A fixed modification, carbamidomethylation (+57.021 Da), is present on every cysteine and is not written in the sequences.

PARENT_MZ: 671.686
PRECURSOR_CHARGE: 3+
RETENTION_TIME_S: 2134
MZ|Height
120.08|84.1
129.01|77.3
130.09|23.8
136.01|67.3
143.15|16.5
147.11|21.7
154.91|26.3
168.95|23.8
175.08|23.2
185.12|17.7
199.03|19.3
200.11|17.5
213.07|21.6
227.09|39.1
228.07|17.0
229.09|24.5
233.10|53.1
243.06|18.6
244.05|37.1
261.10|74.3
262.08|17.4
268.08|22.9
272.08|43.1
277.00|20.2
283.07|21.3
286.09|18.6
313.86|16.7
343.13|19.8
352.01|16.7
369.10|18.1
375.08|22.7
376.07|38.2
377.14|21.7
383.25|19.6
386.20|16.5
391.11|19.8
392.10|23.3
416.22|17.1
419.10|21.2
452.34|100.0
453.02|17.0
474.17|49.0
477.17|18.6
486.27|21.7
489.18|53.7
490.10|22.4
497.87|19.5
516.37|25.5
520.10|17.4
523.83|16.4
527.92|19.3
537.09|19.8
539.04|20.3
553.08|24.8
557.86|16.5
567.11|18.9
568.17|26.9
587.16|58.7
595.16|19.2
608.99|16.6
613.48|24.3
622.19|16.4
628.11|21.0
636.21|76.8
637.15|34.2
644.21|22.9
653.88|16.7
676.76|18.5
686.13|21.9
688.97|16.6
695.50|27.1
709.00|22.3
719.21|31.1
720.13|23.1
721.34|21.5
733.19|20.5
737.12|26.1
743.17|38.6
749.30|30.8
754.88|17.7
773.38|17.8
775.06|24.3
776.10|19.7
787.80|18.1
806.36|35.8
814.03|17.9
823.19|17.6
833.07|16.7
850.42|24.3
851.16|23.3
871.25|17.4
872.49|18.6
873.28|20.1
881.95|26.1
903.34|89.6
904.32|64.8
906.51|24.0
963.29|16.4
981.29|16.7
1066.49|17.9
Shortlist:
1. FLTPDYIMEPGIFTQLK: 99%
Chemical formula: C96H145N19O26S
Monoisotopic mass: 2012.0329 Da
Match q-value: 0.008
From protein: Negative elongation factor D (TH1, Q24134)
Position in protein: 39-55
Measured neutral mass: 2012.036 Da
Assignments: y(8)^2 = 452.34; y(8) = 903.34; imm(F) = 120.08; y(1)-18 = 129.01; y(5) = 636.21; b(2) = 261.10; imm(Y) = 136.01; y(8) M+1 = 904.32; y(4) = 489.18; a(2) = 233.10; y(7) = 806.36; y(5) M+1 = 637.15; b(6)-18 = 719.21; y(6) = 749.30; b(6) = 737.12; y(4) M+1 = 490.10; y(1) = 147.11; b(2)-18 or y(2)-17 = 243.06; b(8) = 981.29; b(8)-18 = 963.29

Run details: Organisms in this study: Drosophila melanogaster and Homo sapiens. The protein sample was treated with trypsin for digestion. Source instrument: Orbitrap Fusion. Fragments were measured at unit resolution, so match them within 0.5 m/z.